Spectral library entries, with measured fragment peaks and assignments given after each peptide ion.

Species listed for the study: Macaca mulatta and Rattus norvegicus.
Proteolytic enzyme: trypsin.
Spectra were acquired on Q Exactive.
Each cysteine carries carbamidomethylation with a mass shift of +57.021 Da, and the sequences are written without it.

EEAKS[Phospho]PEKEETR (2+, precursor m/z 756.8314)
[129.102,771]  [129.845,14]  [136.061,118]
[152.056,20]  [171.112,14]  [175.118,144](y1)
[175.131,17]  [180.112,71]  [198.122,21]
[200.121,23]  [200.138,497](int AK)  [213.087,16]
[231.095,49](a2)  [241.080,68](b2-H2O)  [251.150,16]
[259.091,98](b2)  [269.159,16]  [276.165,493](y2)
[284.122,44]  [296.123,52]  [312.116,72](b3-H2O)
[330.126,124](b3)  [348.068,77]  [405.206,141](y3)
[422.201,28]  [424.219,26]  [440.213,128](b4-H2O)
[444.726,18](y7++)  [456.720,17]  [458.222,93](b4)
[466.231,16]  [470.721,19]  [479.233,296](y8-H3PO4++)
[491.222,161]  [492.233,33]  [509.234,281]
[527.243,234](b5-H3PO4)  [534.249,170](y4)  [543.278,45](y9-H3PO4++)
[578.798,154](y10-H3PO4++)  [592.264,25](y9++)  [607.202,20](b5-H2O)
[627.783,107](y10++)  [643.319,50](y11-H3PO4++)  [657.313,28]
[657.815,66]  [662.343,206](y5)  [682.303,24]
[683.299,25](y11-H2O++)  [685.359,112]  [689.827,64]
[690.326,79]  [698.835,669]  [707.841,884](p-H3PO4++)
[716.846,54]  [717.346,55]  [739.306,22]
[747.825,348](p-H2O++)  [773.373,23](y6-H2O)  [783.341,29]
[791.380,30](y6)  [870.419,81](y7-H2O)  [888.438,999](y7)
[939.437,29]  [940.433,79]  [957.457,972](y8-H3PO4)
[958.282,24]  [975.465,133]  [1010.464,18](b9-H3PO4)
[1037.420,20](y8-H2O)  [1055.442,114](y8)  [1056.432,60]
[1085.544,49](y9-H3PO4)  [1121.494,49]  [1139.502,65](b10-H3PO4)
[1219.477,20](b10-H2O)
Posterior probability: 0.99

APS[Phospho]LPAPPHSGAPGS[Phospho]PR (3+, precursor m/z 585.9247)
[126.091,97]  [129.065,36](int GA)  [129.101,265]
[130.085,82]  [136.061,369]  [136.075,46]
[137.008,39]  [141.101,238](a2)  [147.112,83]
[152.055,189]  [155.117,177]  [159.091,197]
[167.081,159]  [169.060,151]  [169.096,351](b2)
[169.132,39]  [171.075,84]  [173.128,44]
[175.053,137]  [175.118,419](y1)  [183.112,99]
[185.091,128]  [186.086,117]  [187.086,32]
[197.127,78]  [199.070,46]  [213.086,213]
[216.097,97](int SGA)  [220.106,35]  [224.102,34]
[234.144,94]  [235.117,31](int PH)  [238.117,475](b3-H3PO4)
[259.111,199]  [260.138,30]  [272.170,999](y2)
[274.184,149]  [280.164,225]  [288.133,40]
[299.134,49]  [306.158,32]  [308.158,40]
[312.047,111]  [314.132,38]  [317.144,37]
[323.206,209]  [325.049,114]  [328.112,95]
[330.057,33]  [336.094,89](b3)  [351.200,289](b4-H3PO4)
[385.052,48]  [386.185,90]  [403.210,371]
[424.209,110](y9-H3PO4++)  [436.531,37]  [470.729,73]
[474.243,86]  [476.226,39](int PPHSG)  [492.742,48]
[495.265,147](y5-H3PO4)  [500.281,278]  [512.258,48]
[519.290,47](b6-H3PO4)  [521.263,708](y11-H3PO4++)  [534.221,36]
[536.286,34]  [547.258,82](int PPHSGA)  [565.272,40]
[567.155,282]  [569.302,49]  [570.247,402](y11++)
[575.295,37]  [593.238,92](y5)  [605.304,133](y13-H3PO4++)
[617.265,95](b6)  [623.319,142](y7-H3PO4)  [638.319,107]
[656.333,79]  [662.330,141]  [696.362,39]
[710.357,299](y8-H3PO4)  [721.298,35](y7)  [739.368,40]
[745.849,35]  [754.318,40]  [757.383,93]
[770.350,228]  [808.330,97](y8)  [847.412,44](y9-H3PO4)
[854.386,42]  [872.406,88]  [892.416,42]
[897.460,33]  [938.441,133]  [944.464,98](y10-H3PO4)
[951.446,88]  [969.460,138]  [970.388,42]
[1041.525,76](y11-H3PO4)
Posterior probability: 0.99

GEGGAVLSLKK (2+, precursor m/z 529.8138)
[74.061,41]  [84.045,114](Imm-E-H2O)  [84.081,229](Imm-K-NH3)
[86.097,371](Imm-L/I)  [87.055,43]  [88.040,11]
[97.485,21]  [99.092,12]  [101.071,125]
[101.107,13](Imm-K)  [102.055,108](Imm-E)  [110.071,12]
[112.087,28]  [115.050,123]  [115.087,12]
[120.081,32]  [127.086,12]  [128.071,10]
[129.065,24]  [129.102,999](y1-H2O)  [130.050,29]
[130.086,73](y1-NH3)  [132.077,11]  [136.062,26]
[136.076,30]  [137.009,26]  [141.102,10]
[143.081,35]  [143.117,47]  [147.113,154](y1)
[155.081,24]  [171.113,29]  [173.092,47]
[175.119,92]  [183.113,34]  [185.055,10]
[186.058,14]  [187.144,123]  [197.128,12]
[201.087,37]  [201.123,40]  [211.107,11]
[211.143,47]  [215.138,24]  [216.098,13](a3)
[226.118,22]  [228.134,41](int GAV)  [229.118,24]
[230.150,61]  [240.097,11]  [240.133,20]
[242.149,13]  [242.186,265]  [243.108,52]
[244.092,141](b3)  [244.165,29]  [256.164,86]
[257.197,63](y2-H2O)  [258.182,12](y2-NH3)  [260.196,12]
[275.207,276](y2)  [284.130,22]  [289.162,26]
[297.157,23]  [303.178,32]  [303.214,22]
[315.166,37]  [341.219,39](int GAVL)  [343.161,29]
[376.254,62]  [384.258,42]  [388.291,123](y3)
[394.009,11]  [402.271,64]  [403.205,30]
[408.271,22](y8++)  [418.116,10]  [418.621,32]
[426.625,12]  [427.127,36]  [459.329,28]
[475.325,54](y4)  [490.236,130]  [501.301,22](y10++)
[510.969,11]  [512.256,30]  [512.356,36]
[588.407,76](y5)  [599.320,23]  [600.328,32]
[603.321,56]  [629.285,20]  [698.454,28]
[699.438,58]  [712.330,24]  [716.465,116]
[730.342,11]  [759.401,29]  [815.535,53](y8)
Posterior probability: 0.90
Close rivals: GGEGAVLSLKK (0.10)

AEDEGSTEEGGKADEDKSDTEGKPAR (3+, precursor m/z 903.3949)
[201.086,551](b2)  [227.066,66](int ED-H2O)  [244.165,519]
[245.076,411](int ED)  [264.064,150]  [284.087,166](int DEG-H2O)
[302.098,239](int DEG)  [312.048,327]  [313.187,154]
[316.113,636](b3)  [318.147,64]  [330.058,281]
[339.167,66]  [341.108,225]  [343.207,489](y3)
[378.213,74]  [396.222,82]  [410.129,398]
[417.164,65](a4)  [428.140,181]  [445.157,224](b4)
[481.166,322]  [499.177,179]  [502.178,78](b5)
[512.210,78]  [528.327,459](y5)  [538.301,136]
[544.790,223](y10++)  [546.307,159]  [564.314,344]
[582.227,110]  [582.327,194]  [600.227,166]
[602.305,75](y11++)  [653.360,73]  [657.369,148](y6)
[662.293,77]  [666.826,147](y12++)  [671.993,161]
[680.297,999]  [689.003,208]  [706.387,85]
[707.007,178]  [730.827,329]  [751.343,291](y14-NH3++)
[758.413,496](y7)  [786.323,66]  [787.388,87]
[787.966,250]  [798.376,63]  [798.701,177]
[805.376,83]  [821.388,149]  [822.374,357]
[828.360,73]  [836.711,210]  [847.317,64]
[852.411,68](y16++)  [869.343,65]  [873.449,237](y8)
[880.922,350](y17++)  [885.479,148]  [886.444,191]
[888.345,84]  [897.728,85](p-NH3+++)  [898.067,176](p-NH3+++ iso1)
[901.007,151]  [936.443,80](y18-H2O++)  [937.404,345]
[945.444,282](y18++)  [960.474,645](y9)  [1001.468,65](y19-NH3++)
[1009.971,263](y19++)  [1038.453,355]  [1060.489,411](y20++)
[1088.572,303](y10)  [1104.010,238](y21++)  [1104.495,273]
[1123.501,77](y22-H2O++)  [1124.017,74](y22-NH3++)  [1132.509,560](y22++)
[1139.494,390]  [1176.475,134]  [1188.561,63]
[1189.047,73]  [1197.050,79](y23++)  [1197.550,169](y23++ iso1)
[1203.604,150](y11)  [1210.537,180]  [1245.545,124](y24-H2O++)
[1254.543,285](y24++)  [1255.562,223]  [1261.528,83](b13)
[1332.646,181](y12)  [1376.536,72](b14)  [1447.671,77](y13)
[1460.655,82]  [1506.610,73]  [1518.699,159](y14)
[1620.625,150](b16)
Posterior probability: 0.99

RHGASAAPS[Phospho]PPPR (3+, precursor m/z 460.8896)
[97.029,60]  [97.482,20]  [102.055,67]
[110.071,61](Imm-H)  [112.050,508]  [112.087,59](Imm-R-NH3)
[115.086,55]  [129.102,395]  [130.086,100]
[136.061,999]  [137.009,42]  [139.086,69]
[143.081,16]  [145.060,47]  [147.112,149]
[152.056,480]  [153.040,38]  [155.081,18]
[157.097,42]  [157.108,17](y1-H2O)  [167.081,238]
[169.096,18]  [173.093,17]  [175.119,154](y1)
[195.075,80]  [197.128,34]  [197.618,18]
[199.071,18]  [208.042,60]  [211.616,41](b4++)
[233.641,117](y4++)  [237.062,20]  [238.117,39]
[244.164,86]  [246.126,140](b5-H2O++)  [255.131,106](b5++)
[258.143,21]  [260.196,63]  [264.133,19]
[265.058,150]  [267.649,52]  [268.151,56](y5-H3PO4++)
[272.171,99](y2)  [276.653,66]  [281.644,137](b6-H2O++)
[285.203,48]  [286.057,125]  [288.202,18]
[290.649,158](b6++)  [306.047,19]  [312.048,201]
[312.113,19]  [316.678,121](y6-H3PO4++)  [317.676,17]
[325.684,17]  [326.169,48](b7++)  [328.169,40]
[330.059,220]  [330.165,56]  [363.191,23]
[364.070,21]  [365.667,267](y6++)  [368.238,56]
[368.635,43]  [369.223,232](y3)  [384.032,38]
[395.232,17]  [396.198,19]  [399.970,50]
[406.508,17]  [410.027,19]  [411.729,20]
[412.019,16]  [412.277,107]  [412.694,18]
[421.282,48]  [421.550,21]  [422.228,42](b4)
[428.035,21]  [456.315,40]  [466.275,613](y4)
[491.243,100](b5-H2O)  [509.257,145](b5)  [535.298,114](y5-H3PO4)
[539.356,18]  [546.266,18]  [552.298,222](a6)
[563.291,927]  [580.293,478](b6)  [603.888,17]
[606.311,46]  [623.335,745](a7)  [632.349,584](y6-H3PO4)
[646.346,19]  [651.329,803](b7)  [673.351,20]
[677.444,19]  [695.454,18]  [730.322,62](y6)
[817.401,49](b9-H3PO4)
Posterior probability: 0.99